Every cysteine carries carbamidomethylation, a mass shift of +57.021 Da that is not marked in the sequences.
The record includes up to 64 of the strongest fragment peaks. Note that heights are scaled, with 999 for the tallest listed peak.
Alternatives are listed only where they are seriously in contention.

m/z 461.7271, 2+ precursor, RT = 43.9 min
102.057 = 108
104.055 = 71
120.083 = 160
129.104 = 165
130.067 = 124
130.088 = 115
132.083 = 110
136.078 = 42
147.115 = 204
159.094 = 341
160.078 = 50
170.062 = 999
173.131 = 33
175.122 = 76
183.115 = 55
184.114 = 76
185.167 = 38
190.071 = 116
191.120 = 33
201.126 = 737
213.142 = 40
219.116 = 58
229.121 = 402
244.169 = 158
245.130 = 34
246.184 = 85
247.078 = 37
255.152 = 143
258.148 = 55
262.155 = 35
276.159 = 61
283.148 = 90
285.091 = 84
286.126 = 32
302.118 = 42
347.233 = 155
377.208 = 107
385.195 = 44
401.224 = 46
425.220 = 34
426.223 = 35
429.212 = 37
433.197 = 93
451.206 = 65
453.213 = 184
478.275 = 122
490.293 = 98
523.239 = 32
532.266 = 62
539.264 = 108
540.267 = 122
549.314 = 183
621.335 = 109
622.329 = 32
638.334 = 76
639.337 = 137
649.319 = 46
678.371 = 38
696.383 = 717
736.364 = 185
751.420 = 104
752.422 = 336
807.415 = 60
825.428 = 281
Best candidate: WDMLTEK, probability 0.99
Elemental formula: C41H63N9O13S
Monoisotopic mass: 921.4266 Da
Matched intensity: 21%
Bond coverage: 6 of 6
Source protein: cysteine-S-conjugate beta-lyase (RAK27_00025, A0AAW9JKG3)
Residues the ladder does not order: none
Fragment matches:
102.057,Imm-E
104.055,Imm-M
129.104,y_1-H2O
130.088,y_1-NH3
147.115,y_1
159.094,Imm-W
258.148,y_2-H2O
276.159,y_2
302.118,b_2
377.208,y_3
453.213,precursor-NH3^2
490.293,y_4
621.335,y_5
736.364,y_6

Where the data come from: Conditions of this sample: material: bacterial cells; medium: meat simulation medium; time: exponential growth phase. Protease: trypsin. Spectra were acquired by HCD fragmentation; the instrument was Q Exactive HF-X.